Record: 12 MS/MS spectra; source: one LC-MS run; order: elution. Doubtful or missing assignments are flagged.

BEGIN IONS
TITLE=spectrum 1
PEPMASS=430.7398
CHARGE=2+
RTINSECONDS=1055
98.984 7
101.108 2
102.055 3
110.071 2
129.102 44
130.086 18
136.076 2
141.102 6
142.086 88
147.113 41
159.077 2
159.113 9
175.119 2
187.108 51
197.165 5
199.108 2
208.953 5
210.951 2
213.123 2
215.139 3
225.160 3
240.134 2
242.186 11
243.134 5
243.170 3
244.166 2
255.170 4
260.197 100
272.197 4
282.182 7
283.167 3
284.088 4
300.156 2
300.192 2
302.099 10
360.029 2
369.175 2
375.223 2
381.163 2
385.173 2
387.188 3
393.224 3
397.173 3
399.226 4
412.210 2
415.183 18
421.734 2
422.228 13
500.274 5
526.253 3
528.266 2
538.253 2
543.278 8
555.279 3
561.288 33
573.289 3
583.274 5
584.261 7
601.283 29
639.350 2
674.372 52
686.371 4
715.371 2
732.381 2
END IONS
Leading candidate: K(cm)LEGDLK (prob. 75%)
Neutral mass: 859.465 Da
Interpreted peaks: 101.108 immonium K, 102.055 immonium E, 129.102 y1-H2O, 130.086 y1-NH3, 147.113 y1, 159.113 a1, 215.139 int(LE-CO), 242.186 y2-H2O, 243.134 int(LE), 243.170 y2-NH3, 260.197 y2, 272.197 a2, 282.182 b2-H2O, 283.167 b2-NH3, 284.088 int(EGD-H2O), 300.156 int(LEG), 300.192 b2, 302.099 int(EGD), 375.223 y3, 412.210 b3-NH3, 415.183 int(LEGD), 421.734 precursor-H2O 2+, 422.228 precursor-NH3 2+, 543.278 y5-H2O, 561.288 y5, 573.289 a5, 583.274 b5-H2O, 584.261 b5-NH3, 601.283 b5, 674.372 y6

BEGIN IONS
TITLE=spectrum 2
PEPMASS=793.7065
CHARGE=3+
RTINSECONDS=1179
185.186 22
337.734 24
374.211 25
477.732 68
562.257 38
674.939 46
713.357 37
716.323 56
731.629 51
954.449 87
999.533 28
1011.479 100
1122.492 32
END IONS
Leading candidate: GDTGAKGEP(ox)GPTGVQGPP(ox)GPAGEEGK (prob. 30%)
Neutral mass: 2378.098 Da
Interpreted peaks: 477.732 y10 2+, 562.257 b13-H2O 2+, 716.323 b8, 954.449 y10, 1011.479 y11, 1122.492 y12-NH3

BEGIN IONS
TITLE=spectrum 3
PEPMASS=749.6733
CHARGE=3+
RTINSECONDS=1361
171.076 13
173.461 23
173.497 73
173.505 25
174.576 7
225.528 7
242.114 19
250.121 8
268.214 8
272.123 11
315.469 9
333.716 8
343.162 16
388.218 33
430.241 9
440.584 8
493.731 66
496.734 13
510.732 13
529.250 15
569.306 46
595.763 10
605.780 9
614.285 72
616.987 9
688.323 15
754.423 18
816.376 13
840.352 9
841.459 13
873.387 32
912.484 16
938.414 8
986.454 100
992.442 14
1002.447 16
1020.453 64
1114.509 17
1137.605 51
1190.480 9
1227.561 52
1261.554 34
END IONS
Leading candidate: GEHGPP(ox)GPAGFP(ox)GAP(ox)GQNGEP(ox)GAK (prob. 35%)
Neutral mass: 2245.998 Da
Interpreted peaks: 171.076 int(P(ox)G), 242.114 int(P(ox)GA), 388.218 y4, 493.731 y10 2+, 510.732 b11 2+, 529.250 y11 2+, 595.763 b13 2+, 614.285 y13 2+, 688.323 y7, 873.387 b10, 986.454 y10, 1002.447 b11-H2O, 1020.453 b11, 1114.509 y12, 1227.561 y13, 1261.554 b14

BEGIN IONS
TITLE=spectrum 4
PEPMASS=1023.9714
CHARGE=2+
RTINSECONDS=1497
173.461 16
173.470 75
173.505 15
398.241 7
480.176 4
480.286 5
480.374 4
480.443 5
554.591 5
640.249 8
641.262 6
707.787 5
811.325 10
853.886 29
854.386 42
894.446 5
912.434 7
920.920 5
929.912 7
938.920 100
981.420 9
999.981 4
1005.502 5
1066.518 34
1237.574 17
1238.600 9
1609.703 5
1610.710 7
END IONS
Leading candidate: MTLC(cm)WSLSAVSATDSPYR as its M+1 isotope (prob. 55%)
Neutral mass: 2045.928 Da (M+1 peak)
Interpreted peaks: 1066.518 y10, 1237.574 b11

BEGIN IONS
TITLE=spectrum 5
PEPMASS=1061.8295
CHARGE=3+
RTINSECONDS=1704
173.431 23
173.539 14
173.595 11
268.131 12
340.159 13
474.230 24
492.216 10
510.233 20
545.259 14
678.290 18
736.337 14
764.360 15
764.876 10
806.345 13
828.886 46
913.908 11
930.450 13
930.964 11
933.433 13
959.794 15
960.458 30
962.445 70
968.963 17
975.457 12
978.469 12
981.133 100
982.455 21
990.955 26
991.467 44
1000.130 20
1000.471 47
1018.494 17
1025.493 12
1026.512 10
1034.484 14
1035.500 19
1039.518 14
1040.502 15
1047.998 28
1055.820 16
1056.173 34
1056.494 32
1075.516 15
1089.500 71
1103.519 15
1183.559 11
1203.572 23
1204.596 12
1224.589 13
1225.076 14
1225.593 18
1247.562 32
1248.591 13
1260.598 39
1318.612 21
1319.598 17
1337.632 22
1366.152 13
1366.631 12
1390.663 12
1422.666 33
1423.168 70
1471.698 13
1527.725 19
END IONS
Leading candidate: GGAGPP(ox)GPEGGKGPAGPP(ox)GPP(ox)GAAGTP(ox)GLQGM(ox)P(ox)GER (prob. 35%)
Neutral mass: 3182.467 Da
Interpreted peaks: 268.131 int(GPP(ox)), 340.159 b5, 474.230 y4, 492.216 b7-H2O, 510.233 b7, 545.259 y10 2+, 678.290 y6, 736.337 b9, 764.360 b19 2+, 806.345 y7, 828.886 y17 2+, 913.908 y19 2+, 930.450 y20-CH4SO 2+, 933.433 b23 2+, 960.458 b12-H2O, 962.445 y20 2+, 968.963 b24 2+, 978.469 b12, 982.455 y21-NH3 2+, 990.955 y21 2+, 1035.500 b13, 1040.502 precursor-CH4SO 3+, 1047.998 b26 2+, 1055.820 precursor-H2O 3+, 1056.173 precursor-NH3 3+, 1089.500 y10, 1103.519 y24 2+, 1203.572 b15, 1224.589 y27 2+, 1247.562 y12, 1260.598 b16, 1318.612 y13, 1337.632 y29 2+, 1366.152 y30 2+, 1390.663 y31-CH4SO 2+, 1422.666 y31 2+, 1423.168 y31 2+ isotope, 1527.725 b19

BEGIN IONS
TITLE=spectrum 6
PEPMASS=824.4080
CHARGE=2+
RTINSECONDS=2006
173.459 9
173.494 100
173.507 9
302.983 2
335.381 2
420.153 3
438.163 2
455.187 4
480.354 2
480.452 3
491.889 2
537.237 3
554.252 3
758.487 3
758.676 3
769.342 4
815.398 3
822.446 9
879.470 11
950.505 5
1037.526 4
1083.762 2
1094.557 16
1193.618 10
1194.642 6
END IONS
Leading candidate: GPNGEVGSAGPP(ox)GPP(ox)GLR (prob. 30%)
Neutral mass: 1646.801 Da
Interpreted peaks: 438.163 b5-NH3, 455.187 b5, 537.237 b6-NH3, 554.252 b6, 769.342 b9, 815.398 precursor-H2O 2+, 822.446 y8, 879.470 y9, 950.505 y10, 1037.526 y11, 1094.557 y12, 1193.618 y13

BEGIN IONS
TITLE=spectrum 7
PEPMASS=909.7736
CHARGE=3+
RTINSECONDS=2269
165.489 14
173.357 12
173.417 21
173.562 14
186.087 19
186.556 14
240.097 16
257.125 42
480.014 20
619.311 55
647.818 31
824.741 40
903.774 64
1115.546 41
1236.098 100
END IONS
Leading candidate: QGAP(ox)GASGDRGPP(ox)GPVGPPGLTGPSGEP(ox)GR (prob. 15%); alternatively QGAP(ox)GASGDRGPP(ox)GPVGPP(ox)GLTGPSGEPGR (prob. 15%)
Localization is not certain.
Neutral mass: 2726.299 Da
Interpreted peaks, taking the likeliest candidate: 186.087 b2, 240.097 b3-NH3, 257.125 b3, 619.311 y13 2+, 647.818 y14 2+, 903.774 precursor-H2O 3+, 1115.546 y24 2+, 1236.098 y27 2+

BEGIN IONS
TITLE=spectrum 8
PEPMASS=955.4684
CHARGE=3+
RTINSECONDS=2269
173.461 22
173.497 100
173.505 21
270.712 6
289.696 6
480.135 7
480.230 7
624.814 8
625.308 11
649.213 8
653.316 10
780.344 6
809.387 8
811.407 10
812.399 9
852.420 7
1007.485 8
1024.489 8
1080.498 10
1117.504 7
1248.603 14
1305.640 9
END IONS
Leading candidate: not identified
Neutral mass: 2863.383 Da

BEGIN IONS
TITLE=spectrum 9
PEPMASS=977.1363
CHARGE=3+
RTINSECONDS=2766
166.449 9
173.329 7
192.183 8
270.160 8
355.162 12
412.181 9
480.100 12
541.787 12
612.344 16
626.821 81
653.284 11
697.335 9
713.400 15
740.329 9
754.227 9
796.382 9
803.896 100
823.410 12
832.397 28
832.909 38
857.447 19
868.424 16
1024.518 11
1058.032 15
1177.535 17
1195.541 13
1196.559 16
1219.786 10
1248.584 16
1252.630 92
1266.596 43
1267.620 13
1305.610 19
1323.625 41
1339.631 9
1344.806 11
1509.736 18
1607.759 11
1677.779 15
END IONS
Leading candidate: GP(ox)TGSPGTSGP(ox)PGLAGPP(ox)GSP(ox)GPQGSTGPP(ox)GIR (prob. 10%); alternatively GPTGSP(ox)GTSGP(ox)PGLAGPP(ox)GSP(ox)GPQGSTGP(ox)PGIR (prob. 10%); alternatively GP(ox)TGSPGTSGPP(ox)GLAGPP(ox)GSP(ox)GPQGSTGP(ox)PGIR (prob. 10%)
Localization is not certain.
Neutral mass: 2928.387 Da
Interpreted peaks, taking the likeliest candidate: 355.162 int(SGP(ox)P), 541.787 y11 2+, 612.344 y6, 626.821 y13 2+, 653.284 b8-H2O, 713.400 y7, 740.329 b9-H2O, 803.896 y17 2+, 823.410 y18-H2O 2+, 832.397 y18 2+, 857.447 y9, 1058.032 y23 2+, 1177.535 b14-H2O, 1248.584 b15-H2O, 1252.630 y13, 1266.596 b15, 1305.610 b16-H2O, 1323.625 b16, 1509.736 y16, 1677.779 b20

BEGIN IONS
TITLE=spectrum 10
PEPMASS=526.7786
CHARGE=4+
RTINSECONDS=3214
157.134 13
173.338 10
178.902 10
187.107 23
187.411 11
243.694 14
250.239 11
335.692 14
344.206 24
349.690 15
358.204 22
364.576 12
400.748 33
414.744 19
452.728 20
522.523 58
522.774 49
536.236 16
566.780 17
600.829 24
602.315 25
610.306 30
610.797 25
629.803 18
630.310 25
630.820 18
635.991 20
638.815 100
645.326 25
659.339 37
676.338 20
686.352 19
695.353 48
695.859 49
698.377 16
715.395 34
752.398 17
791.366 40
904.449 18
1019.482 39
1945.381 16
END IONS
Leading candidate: K(cm)ASEKLLGSIDIDHTQYK (prob. 70%)
Neutral mass: 2103.085 Da
Interpreted peaks: 349.690 b6-NH3 2+, 358.204 b6 2+, 414.744 b7 2+, 452.728 y7 2+, 522.523 precursor-NH3 4+, 522.774 precursor-NH3 4+ isotope, 566.780 y9 2+, 600.829 b11 2+, 602.315 b5, 610.306 y10 2+, 629.803 y11-H2O 2+, 630.310 y11-H2O 2+ isotope, 638.815 y11 2+, 676.338 y5, 686.352 y12-H2O 2+, 695.353 y12 2+, 695.859 y12 2+ isotope, 698.377 b6-NH3, 715.395 b6, 791.366 y6, 904.449 y7, 1019.482 y8

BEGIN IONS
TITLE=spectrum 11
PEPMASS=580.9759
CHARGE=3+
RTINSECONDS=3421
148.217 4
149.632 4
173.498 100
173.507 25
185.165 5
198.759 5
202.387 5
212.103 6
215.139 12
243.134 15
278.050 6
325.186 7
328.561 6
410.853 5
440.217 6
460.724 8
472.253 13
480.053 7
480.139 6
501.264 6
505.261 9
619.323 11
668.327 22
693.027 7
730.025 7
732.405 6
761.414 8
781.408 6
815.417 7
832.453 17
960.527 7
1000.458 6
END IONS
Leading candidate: LEVDPNIQAVR(cit)TQEK (prob. 40%)
Neutral mass: 1739.906 Da
Interpreted peaks: 215.139 a2, 243.134 b2, 325.186 int(PNI), 440.217 int(DPNI), 472.253 y8-NH3 2+, 505.261 y4, 668.327 b6, 761.414 y6, 781.408 b7, 815.417 y7-NH3, 832.453 y7

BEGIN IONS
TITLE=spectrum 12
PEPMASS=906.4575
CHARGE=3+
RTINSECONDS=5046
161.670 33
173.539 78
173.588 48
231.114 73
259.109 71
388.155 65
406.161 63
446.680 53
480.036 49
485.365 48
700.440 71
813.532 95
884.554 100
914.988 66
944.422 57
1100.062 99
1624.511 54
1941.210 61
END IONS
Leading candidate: EFEINQQN(deam)SKIEDEQALALQLQK (prob. 70%); alternatively EFEINQQNSKIEDEQ(deam)ALALQLQK (prob. 15%); alternatively EFEIN(deam)QQNSKIEDEQALALQLQK (prob. 5%)
Neutral mass: 2716.351 Da
Interpreted peaks, taking the likeliest candidate: 259.109 b2-H2O, 388.155 b3-H2O, 406.161 b3, 700.440 y6, 813.532 y7, 884.554 y8, 914.988 y16 2+, 944.422 b16-NH3 2+, 1100.062 y19 2+

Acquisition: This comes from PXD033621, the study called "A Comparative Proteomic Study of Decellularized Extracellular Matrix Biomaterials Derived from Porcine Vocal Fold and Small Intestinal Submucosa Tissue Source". The sample was prepared from Sus scrofa. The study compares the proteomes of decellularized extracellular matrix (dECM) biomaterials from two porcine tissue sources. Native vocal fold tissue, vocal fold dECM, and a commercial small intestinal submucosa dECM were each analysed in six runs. Digested with trypsin. Mass spectrometer: Orbitrap Fusion.